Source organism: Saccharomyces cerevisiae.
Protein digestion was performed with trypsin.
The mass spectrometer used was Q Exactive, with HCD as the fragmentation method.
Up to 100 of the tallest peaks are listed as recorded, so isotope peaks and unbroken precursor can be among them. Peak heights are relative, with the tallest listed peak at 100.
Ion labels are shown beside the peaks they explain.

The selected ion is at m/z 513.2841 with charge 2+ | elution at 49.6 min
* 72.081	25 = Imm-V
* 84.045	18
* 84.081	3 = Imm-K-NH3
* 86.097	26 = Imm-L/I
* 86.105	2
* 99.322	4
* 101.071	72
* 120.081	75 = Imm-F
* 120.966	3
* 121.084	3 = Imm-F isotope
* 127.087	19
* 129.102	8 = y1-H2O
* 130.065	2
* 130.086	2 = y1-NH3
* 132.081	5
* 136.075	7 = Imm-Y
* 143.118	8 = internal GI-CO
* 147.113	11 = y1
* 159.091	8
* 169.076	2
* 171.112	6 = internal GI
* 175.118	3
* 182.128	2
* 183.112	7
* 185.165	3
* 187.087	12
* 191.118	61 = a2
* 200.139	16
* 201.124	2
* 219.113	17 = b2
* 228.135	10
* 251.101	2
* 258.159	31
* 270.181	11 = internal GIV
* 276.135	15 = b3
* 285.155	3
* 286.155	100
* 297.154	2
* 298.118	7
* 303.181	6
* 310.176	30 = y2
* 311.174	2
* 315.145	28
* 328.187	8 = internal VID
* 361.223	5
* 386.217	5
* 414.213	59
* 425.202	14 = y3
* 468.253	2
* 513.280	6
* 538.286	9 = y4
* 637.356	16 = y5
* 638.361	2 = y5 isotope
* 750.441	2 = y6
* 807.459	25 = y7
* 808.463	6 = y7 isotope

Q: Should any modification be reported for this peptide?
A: None.

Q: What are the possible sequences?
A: AFGIVIDYK
Probability correct: 0.90
Runners-up: none in contention

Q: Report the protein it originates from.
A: RNA-binding protein VTS1 (VTS1, Q08831), residues 505 to 513.

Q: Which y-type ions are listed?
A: y1, y2, y3, y4, y5, y6 and y7.

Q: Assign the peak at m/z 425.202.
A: m/z 425.202 is y3: the last 3 residues (DYK), charge 1+.

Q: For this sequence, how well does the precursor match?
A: Taking 513.2869 as the calculated m/z, the error equals -5.5 ppm.